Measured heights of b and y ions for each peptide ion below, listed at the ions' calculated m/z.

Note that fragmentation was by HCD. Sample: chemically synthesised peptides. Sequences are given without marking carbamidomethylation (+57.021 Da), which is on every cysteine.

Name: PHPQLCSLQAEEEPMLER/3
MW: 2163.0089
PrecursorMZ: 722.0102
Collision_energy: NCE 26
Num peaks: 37
175.119 9 y1+
235.119 14 b2+
304.162 10 y2+
323.173 25 y5++
367.176 2 b6++
387.694 2 y6++
410.692 9 b7++
417.246 8 y3+
460.230 4 b4+
467.234 7 b8++
516.737 2 y8++
531.263 44 b9++
548.286 7 y4+
552.255 2 y9++
566.782 34 b10++
573.314 13 b5+
616.285 9 y10++
631.303 28 b11++
645.339 100 y5+
672.827 2 y11++
695.825 22 b12++
716.343 9 y12++
733.345 17 b6+
760.346 39 b13++
774.381 34 y6+
820.377 22 b7+
903.424 50 y7+
933.461 33 b8+
965.456 8 y16++
1032.467 38 y8+
1061.520 22 b9+
1103.504 48 y9+
1132.557 13 b10+
1231.562 16 y10+
1261.599 2 b11+
1390.642 2 b12+
1519.685 2 b13+

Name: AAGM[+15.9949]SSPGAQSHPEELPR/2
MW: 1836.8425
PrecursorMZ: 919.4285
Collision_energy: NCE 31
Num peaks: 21
175.119 9 y1+
200.103 14 b3+
272.172 29 y2+
347.138 13 b4+
385.256 15 y3+
514.298 10 y4+
659.331 67 y12++
702.847 19 y13++
740.394 85 y6+
746.363 6 y14++
819.881 7 y15++
848.391 9 y16++
877.453 25 y7+
964.485 36 y8+
1092.543 21 y9+
1098.463 14 b12+
1163.580 13 y10+
1220.602 10 y11+
1317.655 100 y12+
1404.687 18 y13+
1491.719 10 y14+

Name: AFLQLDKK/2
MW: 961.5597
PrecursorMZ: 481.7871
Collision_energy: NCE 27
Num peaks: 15
147.113 12 y1+
219.113 61 b2+
275.208 44 y2+
316.192 2 y5++
332.197 12 b3+
372.734 40 y6++
390.235 11 y3+
446.269 35 y7++
460.255 8 b4+
503.319 26 y4+
573.340 4 b5+
631.377 44 y5+
688.366 9 b6+
744.461 100 y6+
891.530 5 y7+

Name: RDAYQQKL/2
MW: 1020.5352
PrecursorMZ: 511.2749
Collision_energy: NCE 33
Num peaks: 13
132.102 4 y1+
253.622 2 b4++
260.197 27 y2+
272.135 8 b2+
317.651 9 b5++
343.172 17 b3+
381.680 2 b6++
388.255 2 y3+
445.728 3 b7++
506.236 75 b4+
634.294 100 b5+
762.353 95 b6+
890.448 6 b7+

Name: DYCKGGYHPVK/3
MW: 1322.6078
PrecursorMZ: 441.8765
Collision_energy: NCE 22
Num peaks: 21
147.113 11 y1+
172.121 2 y3++
240.650 7 y4++
246.181 1 y2+
279.098 10 b2+
322.182 1 y5++
343.234 28 y3+
350.692 2 y6++
379.203 12 y7++
439.128 4 b3+
443.251 16 y8++
480.293 4 y4+
491.198 21 b8++
523.266 100 y9++
539.724 3 b9++
589.258 14 b10++
604.798 8 y10++
681.266 2 b6+
757.399 5 y7+
844.329 4 b7+
981.388 2 b8+

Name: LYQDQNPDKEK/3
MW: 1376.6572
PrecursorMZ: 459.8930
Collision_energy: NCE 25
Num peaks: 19
147.113 4 y1+
276.155 3 y2+
277.155 17 b2+
308.669 6 y5++
404.250 6 y3+
405.213 3 b3+
429.719 6 y7++
487.233 20 y8++
519.277 2 y4+
520.240 2 b4+
551.262 98 y9++
551.762 47 b9++
616.283 1 b10++
616.330 18 y5+
632.794 100 y10++
648.299 2 b5+
730.373 5 y6+
858.432 3 y7+
973.458 6 y8+

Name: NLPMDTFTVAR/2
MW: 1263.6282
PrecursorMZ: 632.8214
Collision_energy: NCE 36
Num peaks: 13
175.119 10 y1+
228.134 10 b2+
246.156 4 y2+
325.187 4 b3+
345.224 4 y3+
446.272 10 y4+
519.258 15 y9++
593.341 14 y5+
694.388 45 y6+
809.415 58 y7+
940.456 49 y8+
1019.487 4 b9+
1037.508 100 y9+

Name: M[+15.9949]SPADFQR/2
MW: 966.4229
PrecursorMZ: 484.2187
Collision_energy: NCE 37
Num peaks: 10
175.119 23 y1+
235.075 19 b2+
303.178 8 y2+
332.127 1 b3+
367.185 24 y6++
450.246 66 y3+
565.273 47 y4+
636.310 61 y5+
733.363 100 y6+
820.395 12 y7+

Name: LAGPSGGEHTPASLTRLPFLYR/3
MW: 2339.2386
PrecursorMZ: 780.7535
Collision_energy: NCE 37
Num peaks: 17
175.119 51 y1+
185.128 17 b2+
242.150 16 b3+
338.182 5 y2+
695.388 37 y5+
717.417 100 y12++
767.941 52 y13++
808.472 11 y6+
836.470 63 y14++
900.991 11 y15++
929.502 29 y16++
958.013 52 y17++
1001.529 64 y18++
1002.039 62 b20++
1050.055 6 y19++
1078.566 25 y20++
1114.085 5 y21++

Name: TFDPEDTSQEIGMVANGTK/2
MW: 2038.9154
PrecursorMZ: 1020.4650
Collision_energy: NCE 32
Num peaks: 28
147.113 10 y1+
248.160 7 y2+
249.123 23 b2+
305.182 20 y3+
364.150 27 b3+
419.225 35 y4+
461.203 2 b4+
490.262 62 y5+
589.330 33 y6+
590.246 3 b5+
705.273 3 b6+
720.371 14 y7+
777.392 100 y8+
806.320 7 b7+
838.893 30 y16++
890.476 42 y9+
893.352 4 b8+
1019.519 34 y10+
1021.411 3 b9+
1147.578 16 y11+
1150.453 2 b10+
1234.610 36 y12+
1335.657 19 y13+
1450.684 25 y14+
1579.727 6 y15+
1676.780 14 y16+
1791.807 2 y17+
1792.769 3 b17+

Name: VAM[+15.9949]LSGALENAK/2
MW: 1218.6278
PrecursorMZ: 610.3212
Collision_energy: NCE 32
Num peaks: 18
147.113 14 y1+
171.113 25 b2+
218.150 6 y2+
318.148 47 b3+
332.193 17 y3+
431.232 5 b4+
461.235 14 y4+
518.264 4 b5+
525.268 10 y10++
560.787 2 y11++
574.320 17 y5+
645.357 12 y6+
702.378 51 y7+
759.407 1 b8+
789.410 100 y8+
902.494 58 y9+
1049.530 9 y10+
1120.567 4 y11+

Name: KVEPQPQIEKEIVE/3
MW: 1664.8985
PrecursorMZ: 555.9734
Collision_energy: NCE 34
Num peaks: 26
148.060 100 y1+
228.171 4 b2+
247.129 28 y2+
291.666 4 b5++
357.213 44 b3+
360.213 2 y3+
404.222 3 b7++
454.266 6 b4+
460.764 2 b8++
489.255 1 y4+
525.285 2 b9++
542.798 10 y9++
582.325 62 b5+
589.332 2 b10++
617.350 7 y5+
653.854 22 b11++
655.354 3 y11++
679.377 4 b6+
710.396 9 b12++
746.393 10 y6+
759.930 1 b13++
807.436 10 b7+
859.477 9 y7+
920.520 6 b8+
1049.563 9 b9+
1084.589 2 y9+